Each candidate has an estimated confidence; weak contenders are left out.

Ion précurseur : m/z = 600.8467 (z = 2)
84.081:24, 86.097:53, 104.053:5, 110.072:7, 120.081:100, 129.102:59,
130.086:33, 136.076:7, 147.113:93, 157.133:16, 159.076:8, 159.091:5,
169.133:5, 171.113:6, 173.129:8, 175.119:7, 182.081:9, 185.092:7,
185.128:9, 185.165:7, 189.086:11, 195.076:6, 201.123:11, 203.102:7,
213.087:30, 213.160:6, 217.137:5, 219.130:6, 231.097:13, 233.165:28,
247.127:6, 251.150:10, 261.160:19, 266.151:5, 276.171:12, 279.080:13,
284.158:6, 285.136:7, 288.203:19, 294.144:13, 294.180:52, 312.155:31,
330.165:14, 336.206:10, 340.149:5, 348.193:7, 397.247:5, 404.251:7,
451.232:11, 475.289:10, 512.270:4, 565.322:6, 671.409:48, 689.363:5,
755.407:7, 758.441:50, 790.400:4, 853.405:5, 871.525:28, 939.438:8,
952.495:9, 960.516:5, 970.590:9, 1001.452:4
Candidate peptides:
  ETVLSPVAGSIK (secure, 99%)
Modified residues: none | Explained intensity: 56% | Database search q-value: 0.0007 | Species: Psylliodes chrysocephalus
Fragment assignments:
- y1, 147.113
- y1-18, 129.102
- imm. L/I, 86.097
- y8, 758.441
- y7, 671.409
- y1-17, 130.086
- b3-18, 312.155
- b2-18, 213.087
- y9, 871.525
- imm. K-17, 84.081
- b3, 330.165
- b2, 231.097
- int(TV), 201.123
- y7^2+, 336.206
- y5, 475.289
- y10, 970.590
- int(TV-28), 173.129
- int(SP), 185.092
- int(VL-28), 185.165
- a2, 203.102
- y4, 404.251
- int(VL), 213.160
- int(SPV), 284.158
- int(VA), 171.113
- int(SPV-18), 266.151
- int(VLSP), 397.247
- b5-18, 512.270

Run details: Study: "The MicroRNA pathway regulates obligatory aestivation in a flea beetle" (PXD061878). The origin of the sample is Psylliodes chrysocephalus. Recorded for this sample: material: whole body, adult females (pool of 4). Proteolysis: trypsin. MS2 spectra: HCD, acquired on Q Exactive.